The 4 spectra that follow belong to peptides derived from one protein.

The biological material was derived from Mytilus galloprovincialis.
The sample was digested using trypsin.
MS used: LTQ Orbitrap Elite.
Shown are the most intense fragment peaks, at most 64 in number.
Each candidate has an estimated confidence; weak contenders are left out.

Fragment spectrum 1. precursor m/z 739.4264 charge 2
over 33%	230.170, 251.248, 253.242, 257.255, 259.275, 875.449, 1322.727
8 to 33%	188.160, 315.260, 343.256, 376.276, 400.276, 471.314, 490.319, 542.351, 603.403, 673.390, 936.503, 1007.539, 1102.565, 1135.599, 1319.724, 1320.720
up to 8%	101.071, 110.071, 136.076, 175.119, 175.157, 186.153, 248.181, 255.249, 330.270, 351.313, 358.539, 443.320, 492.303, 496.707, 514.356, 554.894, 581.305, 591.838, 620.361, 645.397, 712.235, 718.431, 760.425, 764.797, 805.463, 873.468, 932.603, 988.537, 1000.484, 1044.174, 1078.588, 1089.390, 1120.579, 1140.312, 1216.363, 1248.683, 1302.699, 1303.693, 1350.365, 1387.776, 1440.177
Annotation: 230.170 -> whole tag | 315.260 -> a1 | 343.256 -> b1 | 376.276 -> y1 | 400.276 -> b2 | 443.320 -> a3 | 471.314 -> b3 | 490.319 -> y2 | 514.356 -> a4 | 542.351 -> b4 | 603.403 -> y3 | 645.397 -> a5 | 673.390 -> b5 | 718.431 -> y4 | 760.425 -> b6 | 805.463 -> y5 | 875.449 -> b7 | 936.503 -> y6 | 988.537 -> b8 | 1007.539 -> y7 | 1078.588 -> y8 | 1135.599 -> y9
Peptide matches:
1. (tmt)-LGAAMSDLNK(tmt) | 0.99

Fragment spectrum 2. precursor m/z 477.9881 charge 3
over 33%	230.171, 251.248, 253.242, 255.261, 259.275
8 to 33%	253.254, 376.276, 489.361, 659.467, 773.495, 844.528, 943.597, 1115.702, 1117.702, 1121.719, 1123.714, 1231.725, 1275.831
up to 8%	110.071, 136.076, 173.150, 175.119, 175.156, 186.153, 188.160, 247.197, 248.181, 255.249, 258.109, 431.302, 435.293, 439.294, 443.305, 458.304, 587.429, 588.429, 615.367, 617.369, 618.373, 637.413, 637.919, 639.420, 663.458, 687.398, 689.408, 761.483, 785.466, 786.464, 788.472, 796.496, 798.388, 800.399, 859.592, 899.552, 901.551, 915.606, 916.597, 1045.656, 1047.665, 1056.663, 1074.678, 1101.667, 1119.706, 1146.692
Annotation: 230.171 -> whole tag | 376.276 -> y1 | 489.361 -> y2 | 587.429 -> b1 | 588.429 -> y3 | 659.467 -> y4 | 773.495 -> b3 | 844.528 -> b4 | 915.606 -> a5 | 943.597 -> b5
Peptide matches:
1. (tmt)-K(tmt)ADAVLK(tmt) | 0.99

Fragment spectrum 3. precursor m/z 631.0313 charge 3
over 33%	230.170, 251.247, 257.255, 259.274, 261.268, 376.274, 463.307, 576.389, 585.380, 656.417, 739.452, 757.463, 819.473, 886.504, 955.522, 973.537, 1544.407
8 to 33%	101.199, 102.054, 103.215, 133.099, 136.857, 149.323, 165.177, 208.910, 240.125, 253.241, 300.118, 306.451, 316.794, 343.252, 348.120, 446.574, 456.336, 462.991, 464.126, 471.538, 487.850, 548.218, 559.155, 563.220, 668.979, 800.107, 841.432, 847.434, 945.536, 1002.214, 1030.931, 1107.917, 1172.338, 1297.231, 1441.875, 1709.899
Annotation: 102.054 -> E immonium | 230.170 -> whole tag | 343.252 -> b1 | 376.274 -> y1 | 456.336 -> b2 | 463.307 -> y2 | 576.389 -> y3 | 585.380 -> b3 | 656.417 -> b4 | 739.452 -> b5-H2O | 757.463 -> b5 | 819.473 -> y5 | 886.504 -> b6 | 945.536 -> a7 | 955.522 -> b7-H2O | 973.537 -> b7
Peptide matches:
1. (tmt)-LIEATESVNELSK(tmt) | 0.99

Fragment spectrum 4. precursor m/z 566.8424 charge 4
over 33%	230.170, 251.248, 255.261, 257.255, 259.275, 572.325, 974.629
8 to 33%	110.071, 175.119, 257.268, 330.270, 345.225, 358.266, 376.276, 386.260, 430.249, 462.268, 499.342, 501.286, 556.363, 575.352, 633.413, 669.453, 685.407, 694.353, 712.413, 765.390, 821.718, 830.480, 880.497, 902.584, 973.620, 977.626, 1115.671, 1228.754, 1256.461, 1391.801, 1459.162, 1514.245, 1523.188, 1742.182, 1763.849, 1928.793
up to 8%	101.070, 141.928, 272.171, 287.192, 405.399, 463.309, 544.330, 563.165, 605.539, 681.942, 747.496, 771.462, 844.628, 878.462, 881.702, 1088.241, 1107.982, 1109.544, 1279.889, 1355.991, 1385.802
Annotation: 101.070 -> Q immonium | 110.071 -> H immonium | 175.119 -> y1 | 230.170 -> whole tag | 430.249 -> b2 | 462.268 -> y4 | 501.286 -> b3 | 544.330 -> a4 | 572.325 -> b4 | 575.352 -> y5 | 685.407 -> b5 | 712.413 -> y6 | 880.497 -> y8
Peptide matches:
1. (tmt)-AEAALQTIK(tmt)PAHISTVR | 0.99

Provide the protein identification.
Dynein heavy chain, axonemal (MGAL_10B085544, A0A8B6FT09).